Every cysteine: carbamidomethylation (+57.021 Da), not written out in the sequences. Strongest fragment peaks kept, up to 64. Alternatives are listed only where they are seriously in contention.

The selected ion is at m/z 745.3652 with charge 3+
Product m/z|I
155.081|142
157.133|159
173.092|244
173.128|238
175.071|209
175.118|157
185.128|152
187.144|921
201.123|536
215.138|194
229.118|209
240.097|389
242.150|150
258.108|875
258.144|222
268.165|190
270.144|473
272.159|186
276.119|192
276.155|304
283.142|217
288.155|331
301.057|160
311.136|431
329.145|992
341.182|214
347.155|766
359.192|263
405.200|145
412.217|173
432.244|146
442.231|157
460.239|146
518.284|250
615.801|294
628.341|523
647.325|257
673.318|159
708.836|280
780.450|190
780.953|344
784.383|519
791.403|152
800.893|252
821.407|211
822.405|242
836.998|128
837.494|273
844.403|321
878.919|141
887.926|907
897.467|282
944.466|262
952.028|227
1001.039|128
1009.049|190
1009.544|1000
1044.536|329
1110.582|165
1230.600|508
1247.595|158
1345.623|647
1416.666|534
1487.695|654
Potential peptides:
#1 SSTAISSIAADGEFLHELEEK [99%]
PTMs: none; Molecular formula: C96H152N24O37; Calculated monoisotopic mass: 2233.0750 Da; Precursor error: -0.6 ppm; Explained intensity: 65%; Cleavages seen: 17 of 20; Protein's organism: Homo sapiens; Measured neutral mass: 2233.074 Da; Order not fixed by the main ion series: G12-E13, E20-K21
Labelled peaks: 329.145 is b(4)-18 | 887.926 is y(16)^2 | 258.108 is b(3)-18 | 347.155 is b(4) | 1487.695 is y(13) | 1345.623 is y(11) | 201.123 is internal IS | 1416.666 is y(12) | 784.383 is y(6) | 1230.600 is y(10) | 270.144 is internal ISS-18 | 288.155 is internal ISS | 1044.536 is y(8) | 844.403 is y(15)^2 | 276.155 is y(2) | 615.801 is y(10)^2 | 897.467 is y(7) | 708.836 is y(12)^2 | 359.192 is internal AISS | 944.466 is y(17)^2 | 647.325 is y(5) | 800.893 is y(14)^2 | 518.284 is y(4) | 173.092 is internal TA | 173.128 is internal IS-28 | 258.144 is y(2)-18 | 175.071 is b(2) | 276.119 is b(3) | 272.159 is internal AIS | 157.133 is internal AI-28 | 673.318 is y(11)^2 | 442.231 is b(5)-18 | 185.128 is internal AI | 432.244 is a(5) | 460.239 is b(5) | 405.200 is y(3) | 155.081 is internal TA-18 | 878.919 is y(16)-18^2

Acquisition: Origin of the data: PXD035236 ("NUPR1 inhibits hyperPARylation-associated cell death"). This one is from Homo sapiens. Sample details: strain: MiaPaCa-2; material: cell lysate immunoprecipitate; genotype: GFP-NUPR1 overexpression; treatment: control (complete DMEM); time: 24 h; extract: anti-GFP immunoprecipitation (GFP-Trap). The digesting enzyme was trypsin. Note that the data were acquired on Q Exactive Plus with HCD fragmentation.